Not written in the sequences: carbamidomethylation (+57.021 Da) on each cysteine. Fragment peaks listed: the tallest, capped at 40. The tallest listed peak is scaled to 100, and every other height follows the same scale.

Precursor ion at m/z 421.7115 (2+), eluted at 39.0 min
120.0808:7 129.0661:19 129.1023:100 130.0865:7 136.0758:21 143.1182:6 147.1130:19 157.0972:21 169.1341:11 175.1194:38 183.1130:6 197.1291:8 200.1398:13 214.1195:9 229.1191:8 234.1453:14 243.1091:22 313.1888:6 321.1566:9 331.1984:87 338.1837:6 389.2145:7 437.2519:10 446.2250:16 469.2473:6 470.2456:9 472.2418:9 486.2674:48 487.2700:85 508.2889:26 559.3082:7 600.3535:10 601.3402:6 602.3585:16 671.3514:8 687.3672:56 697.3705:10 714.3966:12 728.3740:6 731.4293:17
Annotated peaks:
y1 175.1194
y2 338.1837
y3 437.2519
y4 508.2889
y5 671.3514
y6 728.3740
y2-NH3 321.1566
immonium Y 136.0758
Peptide call: NGYAVYR
Assignment confidence: 0.99
Calculated monoisotopic mass: 841.4083 Da
Backbone bonds with an ion: 6 of 6
Order not shown by the fragments: none
Apparently also in the isolation window: GVGAIDPSK (2+, m/z 422.23): y1 147.1130, b2 157.0972, b3 214.1195, y2 234.1453, y3 331.1984, y4 446.2250, y5 559.3082, y7 687.3672

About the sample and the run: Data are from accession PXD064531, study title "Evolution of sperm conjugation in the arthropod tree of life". Experimental condition: organism: Cuerna striata; material: spermatostyles (pooled from several males); extract: SDS-PAGE gel slice, in-gel tryptic digest; fraction: gel slice 2. Digestion enzyme: trypsin. Spectra were acquired on Orbitrap Fusion Lumos.